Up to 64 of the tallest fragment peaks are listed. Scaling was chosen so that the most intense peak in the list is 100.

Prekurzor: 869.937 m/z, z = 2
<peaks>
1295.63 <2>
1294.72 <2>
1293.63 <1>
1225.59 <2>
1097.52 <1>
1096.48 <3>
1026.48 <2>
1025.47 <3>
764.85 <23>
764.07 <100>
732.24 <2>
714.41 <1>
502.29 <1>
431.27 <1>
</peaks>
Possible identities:
1. LVPGFEAPEM(+15.99)LAYSAK (confidence 90%)
PTMs: oxidation on M10
Chemical formula: C80H123N17O24S
Theoretical neutral mass: 1737.8648 Da
Precursor neutral mass: 1737.859 Da
Stretches of unproven order: L1-V2, P3-E6, P8-K16
Assignments: 714.41 (b7) | 764.07 (y14++) | 1025.47 (y9) | 1026.48 (y9 isotope) | 1096.48 (y10) | 1097.52 (y10 isotope)

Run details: The study's record names Bathymodiolus thermophilus and Bathymodiolus azoricus. Conditions of this sample: material: gill tissue. Enzyme: trypsin. Fragment tolerance: 0.5 m/z.